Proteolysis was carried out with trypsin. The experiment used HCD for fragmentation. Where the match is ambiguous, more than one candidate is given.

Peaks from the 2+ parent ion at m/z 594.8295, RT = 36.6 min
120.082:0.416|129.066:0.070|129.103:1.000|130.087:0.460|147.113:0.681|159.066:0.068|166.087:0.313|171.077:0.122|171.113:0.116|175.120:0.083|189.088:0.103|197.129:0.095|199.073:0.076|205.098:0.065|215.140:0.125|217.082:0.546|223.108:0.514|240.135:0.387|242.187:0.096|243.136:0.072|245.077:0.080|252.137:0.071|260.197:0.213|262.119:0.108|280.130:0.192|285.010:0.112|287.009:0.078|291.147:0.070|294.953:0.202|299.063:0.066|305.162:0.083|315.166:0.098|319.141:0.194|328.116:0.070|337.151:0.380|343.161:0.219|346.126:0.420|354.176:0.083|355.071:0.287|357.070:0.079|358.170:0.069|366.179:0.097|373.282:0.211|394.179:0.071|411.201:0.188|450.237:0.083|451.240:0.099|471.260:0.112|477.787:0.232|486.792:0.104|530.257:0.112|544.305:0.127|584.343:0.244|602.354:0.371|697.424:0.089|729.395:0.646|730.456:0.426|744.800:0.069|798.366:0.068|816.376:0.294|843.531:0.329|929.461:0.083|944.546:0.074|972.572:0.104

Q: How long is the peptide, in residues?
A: Number of residues: 10.

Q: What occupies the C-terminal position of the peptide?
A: K, that is, lysine.

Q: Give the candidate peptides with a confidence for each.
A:
1. TDELKNDLLK 0.99

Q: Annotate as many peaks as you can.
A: 147.113 is y(1) | 260.197 is y(2) | 373.282 is y(3) | 602.354 is y(5) | 843.531 is y(7) | 972.572 is y(8) | 486.792 is y(8)²⁺ | 544.305 is y(9)²⁺ | 217.082 is b(2) | 346.126 is b(3) | 816.376 is b(7) | 929.461 is b(8) | 129.103 is y(1)-H2O | 130.087 is y(1)-NH3 | 242.187 is y(2)-H2O | 584.343 is y(5)-H2O | 477.787 is y(8)-H2O²⁺ | 199.073 is b(2)-H2O | 328.116 is b(3)-H2O | 798.366 is b(7)-H2O | 189.088 is a(2) | 215.140 is int. EL-CO | 243.136 is int. EL | 245.077 is int. DE | 343.161 is int. NDL | 358.170 is int. KND | 471.260 is int. LKND

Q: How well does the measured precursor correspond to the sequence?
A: m/z (calc) = 594.8272; error = +3.9 ppm.